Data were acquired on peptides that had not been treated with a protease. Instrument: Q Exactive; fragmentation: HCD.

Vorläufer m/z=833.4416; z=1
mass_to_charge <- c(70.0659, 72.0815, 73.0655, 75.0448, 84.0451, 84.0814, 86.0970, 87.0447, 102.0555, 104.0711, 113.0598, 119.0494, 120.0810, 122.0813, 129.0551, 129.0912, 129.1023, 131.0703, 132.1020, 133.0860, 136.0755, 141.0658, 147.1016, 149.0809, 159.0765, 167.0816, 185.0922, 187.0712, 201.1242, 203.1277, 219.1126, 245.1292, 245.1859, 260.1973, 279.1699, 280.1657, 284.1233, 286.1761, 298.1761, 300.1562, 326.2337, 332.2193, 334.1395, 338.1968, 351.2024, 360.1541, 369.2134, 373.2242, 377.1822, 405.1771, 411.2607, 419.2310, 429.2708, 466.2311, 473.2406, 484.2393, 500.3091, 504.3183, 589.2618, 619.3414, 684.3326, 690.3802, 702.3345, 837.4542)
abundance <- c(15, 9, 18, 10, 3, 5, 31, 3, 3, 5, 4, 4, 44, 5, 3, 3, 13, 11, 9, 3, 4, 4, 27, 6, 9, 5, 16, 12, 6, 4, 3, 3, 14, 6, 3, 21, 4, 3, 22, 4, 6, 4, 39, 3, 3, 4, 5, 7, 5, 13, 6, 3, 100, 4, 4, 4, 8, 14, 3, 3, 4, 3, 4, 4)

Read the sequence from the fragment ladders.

The precursor ion (m/z 833.4416, charge 1+) has a neutral mass of 832.434 Da.

y fragments, read from the C-terminus, starting with one water and one proton (19.018):
y1 132.1020: +113.0842 = L/I
y2 245.1859: +113.0839 = L/I
y3 332.2193: +87.0334 = S
y4 429.2708: +97.0515 = P
y5 500.3091: +71.0383 = A
From the end of the y ladder to the whole peptide (MH+): 333.13 = a gap, perhaps F + W, or M(+15.99) + W

The b series goes from the N-terminus, and its starting value is a proton (1.007):
b(n) 187.0712: +186.0639 = a gap, perhaps W, or A + D, or E + G
b(n) 334.1395: +147.0683 = F
b(n) 405.1771: +71.0376 = A
b(n) 589.2618: +184.0847 = a gap, perhaps P + S
The last b ion falls 226.17 short of MH+ minus water, which corresponds to possibly L/I + L/I

Reading, N- to C-terminus: [gap 186.0639]FAPSLL (unresolved stretches are given as masses). L = Leu or Ile.

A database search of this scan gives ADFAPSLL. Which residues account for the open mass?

186.0639 Da is AD, whose residues add up to 186.064.
Whole peptide: calculated 832.433 Da, measured 832.434.

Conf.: 0.99
Ions assigned: imm(P) 70.0659; imm(L/I) 86.0970; imm(F) 120.0810; y1 132.1020; a2 159.0765; internal PS-H2O 167.0816; internal PS 185.0922; b2 187.0712; internal SL 201.1242; internal FA 219.1126; y2 245.1859; internal PSL-H2O 280.1657; internal PSL 298.1761; y3 332.2193; b3 334.1395; internal APSL 369.2134; a4 377.1822; b4 405.1771; y4-H2O 411.2607; y4 429.2708; y5 500.3091; b6 589.2618; b7-H2O 684.3326